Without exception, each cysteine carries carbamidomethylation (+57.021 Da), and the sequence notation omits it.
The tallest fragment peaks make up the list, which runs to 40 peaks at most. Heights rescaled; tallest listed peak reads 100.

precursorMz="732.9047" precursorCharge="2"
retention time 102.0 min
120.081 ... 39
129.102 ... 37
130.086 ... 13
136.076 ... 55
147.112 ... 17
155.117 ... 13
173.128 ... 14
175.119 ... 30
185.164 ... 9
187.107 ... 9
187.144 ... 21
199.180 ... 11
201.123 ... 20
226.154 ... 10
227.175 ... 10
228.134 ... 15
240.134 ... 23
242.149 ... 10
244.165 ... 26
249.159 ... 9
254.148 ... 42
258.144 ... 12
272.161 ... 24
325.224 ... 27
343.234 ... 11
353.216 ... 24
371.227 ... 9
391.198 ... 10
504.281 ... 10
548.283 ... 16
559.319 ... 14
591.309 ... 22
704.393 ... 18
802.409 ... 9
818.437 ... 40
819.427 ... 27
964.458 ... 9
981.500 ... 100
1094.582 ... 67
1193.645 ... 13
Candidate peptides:
1) LGTVLYNLSESLR 0.99
Chemical formula: C65H109N17O21; Explained intensity: 65%; Bond coverage: 8 of 12; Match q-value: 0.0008; Measured neutral mass: 1463.795 Da; Residues the ladder does not order: L1-T3, E10-L12
Fragment ions:
120.081 ... 39 [unassigned]
129.102 ... 37 [unassigned]
130.086 ... 13 [unassigned]
136.076 ... 55 [immonium Y]
147.112 ... 17 [unassigned]
155.117 ... 13 [unassigned]
173.128 ... 14 [internal TV-CO]
175.119 ... 30 [y1]
185.164 ... 9 [unassigned]
187.107 ... 9 [unassigned]
187.144 ... 21 [unassigned]
199.180 ... 11 [unassigned]
201.123 ... 20 [internal TV]
226.154 ... 10 [unassigned]
227.175 ... 10 [unassigned]
228.134 ... 15 [internal NL]
240.134 ... 23 [internal GTV-H2O]
242.149 ... 10 [unassigned]
244.165 ... 26 [a3]
249.159 ... 9 [unassigned]
254.148 ... 42 [b3-H2O]
258.144 ... 12 [internal GTV]
272.161 ... 24 [b3]
325.224 ... 27 [unassigned]
343.234 ... 11 [a4]
353.216 ... 24 [b4-H2O]
371.227 ... 9 [b4]
391.198 ... 10 [internal LYN]
504.281 ... 10 [y4]
548.283 ... 16 [unassigned]
559.319 ... 14 [unassigned]
591.309 ... 22 [y5]
704.393 ... 18 [y6]
802.409 ... 9 [unassigned]
818.437 ... 40 [y7]
819.427 ... 27 [unassigned]
964.458 ... 9 [unassigned]
981.500 ... 100 [y8]
1094.582 ... 67 [y9]
1193.645 ... 13 [y10]

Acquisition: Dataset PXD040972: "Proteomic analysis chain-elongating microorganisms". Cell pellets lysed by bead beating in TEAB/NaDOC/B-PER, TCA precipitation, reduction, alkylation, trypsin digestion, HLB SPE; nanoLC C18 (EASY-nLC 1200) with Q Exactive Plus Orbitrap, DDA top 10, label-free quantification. The sample: organism: Clostridium kluyveri-dominated enrichment culture; material: cell pellet; medium: mineral medium. For digestion, trypsin was used. Peptide fragmentation: HCD.